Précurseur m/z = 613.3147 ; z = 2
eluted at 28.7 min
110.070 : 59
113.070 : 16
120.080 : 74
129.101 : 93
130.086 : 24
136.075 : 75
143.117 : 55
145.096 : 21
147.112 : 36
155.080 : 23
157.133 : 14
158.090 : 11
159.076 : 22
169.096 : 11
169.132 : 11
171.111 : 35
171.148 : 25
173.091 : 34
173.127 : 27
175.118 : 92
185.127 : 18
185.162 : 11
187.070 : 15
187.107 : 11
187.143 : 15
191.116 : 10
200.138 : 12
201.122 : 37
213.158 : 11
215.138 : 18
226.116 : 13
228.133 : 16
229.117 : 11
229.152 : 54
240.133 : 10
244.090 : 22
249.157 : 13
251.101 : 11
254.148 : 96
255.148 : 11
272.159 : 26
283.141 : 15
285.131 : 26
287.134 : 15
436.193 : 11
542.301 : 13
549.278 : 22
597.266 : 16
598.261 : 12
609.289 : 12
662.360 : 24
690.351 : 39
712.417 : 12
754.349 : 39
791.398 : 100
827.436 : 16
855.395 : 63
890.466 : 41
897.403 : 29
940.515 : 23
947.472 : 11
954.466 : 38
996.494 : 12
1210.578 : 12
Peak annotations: 175.118 y_1 +R | 598.261 y_4 +EM(ox)F | 754.349 y_6 +GV | 855.395 y_7 +T | 954.466 y_8 +V | 173.091 b_2 +AT | 272.159 b_3 +V | 158.090 y_1-17 | 690.351 y_6-64 | 890.466 y_8-64 | 155.080 b_2-18 | 254.148 b_3-18 | 145.096 a_2 | 120.080 Imm-F
Putative peptide: ATVVTGVEM(ox)FR
P(correct): 99%
Calculated mass: 1224.6173 Da
Precursor error: -2.0 ppm
Explained intensity: 34%
Bond coverage: 6 of 10
Measured neutral mass: 1224.615 Da
Likely co-fragmented peptide: ASDYEILTC(cam)R, charge 2, m/z 614.29; its peaks: 159.076 b_2 | 436.193 y_3 | 549.278 y_4 | 662.360 y_5 | 791.398 y_6

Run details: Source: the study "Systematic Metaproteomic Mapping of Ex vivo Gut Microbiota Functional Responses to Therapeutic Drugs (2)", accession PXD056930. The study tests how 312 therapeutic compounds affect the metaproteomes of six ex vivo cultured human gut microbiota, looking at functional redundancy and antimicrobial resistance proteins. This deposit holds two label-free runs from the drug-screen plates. Experimental condition: organism: human gut metagenome; material: feces (ex vivo cultured gut microbiota). The enzyme used for digestion was trypsin. Measured on Orbitrap Exploris 480 (HCD).